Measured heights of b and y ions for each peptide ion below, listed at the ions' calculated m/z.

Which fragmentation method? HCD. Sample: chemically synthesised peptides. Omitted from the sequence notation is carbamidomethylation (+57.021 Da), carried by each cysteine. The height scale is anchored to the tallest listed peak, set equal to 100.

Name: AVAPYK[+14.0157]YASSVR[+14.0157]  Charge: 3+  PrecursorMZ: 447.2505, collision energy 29
171.11[30] b2;189.13[10] y1;242.15[5] b3;
288.20[1] y2;375.24[1] y3;419.74[13] y7^2;
462.27[4] y4;501.27[20] y8^2;533.30[8] y5;
549.80[82] y9^2;576.31[5] b11^2;585.32[100] y10^2;
634.85[4] y11^2;696.37[17] y6;838.48[6] y7;
1001.54[4] y8

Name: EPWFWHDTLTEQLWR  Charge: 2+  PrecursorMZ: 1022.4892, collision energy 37
175.12[26] y1;227.10[9] b2;361.20[19] y2;
413.18[15] b3;474.28[11] y3;560.25[14] b4;
602.34[31] y4;649.83[21] y10^2;731.38[14] y5;
742.87[3] y11^2;832.43[30] y6;945.52[17] y7;
1046.56[82] y8;1161.59[94] y9;1298.65[100] y10;
1484.73[45] y11;1631.80[15] y12;1817.88[3] y13

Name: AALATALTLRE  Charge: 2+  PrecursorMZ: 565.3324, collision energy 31
143.08[18] b2;148.06[2] y1;256.17[63] b3;
304.16[8] y2;327.20[17] b4;402.23[3] y7^2;
417.25[11] y3;428.25[10] b5;499.29[6] b6;
518.29[37] y4;631.38[51] y5;702.41[60] y6;
803.46[100] y7;874.50[75] y8;987.58[14] y9;
1058.62[1] y10

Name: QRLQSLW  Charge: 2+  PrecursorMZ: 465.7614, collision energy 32
205.10[84] y1;263.66[8] b4^2;285.17[10] b2;
307.17[10] b5^2;318.18[15] y2;398.25[5] b3;
526.31[23] b4;613.34[100] b5;726.43[77] b6

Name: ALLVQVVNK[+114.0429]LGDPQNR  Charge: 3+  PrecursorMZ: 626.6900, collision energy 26
175.12[4] y1;185.13[54] b2;257.64[7] y4^2;
289.16[4] y2;298.21[58] b3;397.28[17] b4;
400.21[3] y7^2;514.27[100] y4;521.28[4] y8^2;
525.34[6] b5;540.33[13] b9^2;578.30[19] y9^2;
624.41[10] b6;627.83[30] y10^2;629.30[14] y5;
677.37[39] y11^2;686.32[77] y6;741.39[83] y12^2;
790.93[82] y13^2;799.41[25] y7;847.47[74] y14^2;
1041.54[6] y8;1079.66[5] b9;1155.59[14] y9;
1254.65[6] y10

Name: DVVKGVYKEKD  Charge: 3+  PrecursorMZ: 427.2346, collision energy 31
134.04[14] y1;215.10[49] b2;260.14[5] y4^2;
262.14[21] y2;314.17[4] b3;341.67[15] y5^2;
391.18[18] y3;419.72[9] y7^2;442.27[3] b4;
483.77[100] y8^2;499.29[12] b5;519.28[30] y4;
533.30[99] y9^2;573.83[3] b10^2;582.83[10] y10^2;
598.36[14] b6;682.34[33] y5;761.42[3] b7;
781.41[5] y6;838.43[85] y7;966.53[4] y8

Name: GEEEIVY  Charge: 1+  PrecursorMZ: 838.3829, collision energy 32
182.08[7] y1;187.07[81] b2;281.15[7] y2;
316.11[65] b3;445.16[100] b4;558.24[25] b5;
657.31[6] b6

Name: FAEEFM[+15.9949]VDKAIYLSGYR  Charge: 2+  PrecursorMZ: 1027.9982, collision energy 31
175.12[20] y1;219.11[32] b2;348.16[29] b3;
395.20[8] y3;477.20[47] b4;482.24[40] y4;
595.32[28] y5;624.27[17] b5;716.37[22] y12^2;
758.38[92] y6;771.30[15] b6;789.90[40] y13^2;
854.42[32] y14^2;870.37[8] b7;871.47[55] y7;
918.95[37] y15^2;942.50[75] y8;954.46[8] y16^2;
985.40[17] b8;1070.60[68] y9;1184.53[14] b10;
1185.63[100] y10;1284.69[73] y11;1297.61[7] b11;
1431.73[22] y12

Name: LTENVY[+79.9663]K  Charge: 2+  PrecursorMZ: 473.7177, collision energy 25
147.11[5] y1;215.14[47] b2;344.18[1] b3;
366.65[2] y5^2;390.14[29] y2;417.18[21] y6^2;
458.22[2] b4;489.21[15] y3;557.29[1] b5;
603.25[42] y4;732.30[100] y5;833.34[84] y6

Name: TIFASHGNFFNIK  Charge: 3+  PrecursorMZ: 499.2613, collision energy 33
147.11[47] y1;215.14[56] b2;260.20[23] y2;
261.16[3] y4^2;362.21[1] b3;374.24[17] y3;
488.75[73] y8^2;521.31[10] y4;532.27[56] y9^2;
567.79[36] y10^2;641.32[100] y11^2;668.38[7] y5;
697.86[3] y12^2;782.42[8] y6;839.44[49] y7;
976.50[9] y8;1063.53[10] y9;1134.57[2] y10

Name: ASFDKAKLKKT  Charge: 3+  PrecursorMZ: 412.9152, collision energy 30
120.07[12] y1;159.08[32] b2;245.17[3] y4^2;
248.16[32] y2;344.74[2] y6^2;376.26[11] y3;
408.79[27] y7^2;421.17[1] b4;466.30[39] y8^2;
495.29[2] b9^2;539.83[88] y9^2;549.27[8] b5;
559.34[6] b10^2;583.35[100] y10^2;617.43[8] y5;
620.30[2] b6;688.47[17] y6;816.57[6] y7;
861.48[1] b8;931.59[7] y8